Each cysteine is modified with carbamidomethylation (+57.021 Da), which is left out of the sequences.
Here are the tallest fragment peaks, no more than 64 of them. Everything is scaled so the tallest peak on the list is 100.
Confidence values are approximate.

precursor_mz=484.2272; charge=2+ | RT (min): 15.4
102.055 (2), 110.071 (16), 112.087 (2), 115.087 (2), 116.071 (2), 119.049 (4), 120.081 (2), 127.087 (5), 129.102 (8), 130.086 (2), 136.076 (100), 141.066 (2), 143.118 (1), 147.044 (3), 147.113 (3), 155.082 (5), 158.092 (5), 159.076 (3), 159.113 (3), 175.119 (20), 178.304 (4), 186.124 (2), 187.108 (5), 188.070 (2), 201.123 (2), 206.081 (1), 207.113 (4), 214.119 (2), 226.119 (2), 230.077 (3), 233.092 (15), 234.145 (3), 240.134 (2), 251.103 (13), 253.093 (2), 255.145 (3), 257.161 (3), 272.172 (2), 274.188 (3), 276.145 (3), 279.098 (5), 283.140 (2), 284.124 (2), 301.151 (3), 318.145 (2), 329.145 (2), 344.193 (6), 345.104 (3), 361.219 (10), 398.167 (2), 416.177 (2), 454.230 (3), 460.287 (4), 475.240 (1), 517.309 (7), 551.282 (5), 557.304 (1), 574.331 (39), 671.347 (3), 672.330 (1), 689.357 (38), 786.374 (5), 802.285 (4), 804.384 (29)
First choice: YDDGGVSVR (0.99)
Mods: none | Calculated mass: 966.4407 Da | Mass error: -0.9 ppm | Matched intensity: 71% | Bonds covered: 8 of 8 | Observed mass: 966.440 Da | Specificity: one end was not made by the enzyme
Peak labels: 175.12 y1 | 274.19 y2 | 361.22 y3 | 460.29 y4 | 517.31 y5 | 574.33 y6 | 689.36 y7 | 804.38 y8 | 279.10 b2 | 158.09 y1-NH3 | 257.16 y2-NH3 | 344.19 y3-NH3 | 557.30 y6-NH3 | 671.35 y7-H2O | 672.33 y7-NH3 | 786.37 y8-H2O | 251.10 a2 | 159.11 internal VS-CO | 187.11 internal VS | 214.12 internal GGV | 230.08 internal DGG | 301.15 internal GGVS | 329.15 internal DGGV | 345.10 internal DDGG | 112.09 imm. R-NH3 | 136.08 imm. Y

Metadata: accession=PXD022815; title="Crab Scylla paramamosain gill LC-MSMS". Sample origin: Scylla paramamosain. The protease used was trypsin. Fragmentation by HCD; spectra measured on Orbitrap Fusion Lumos.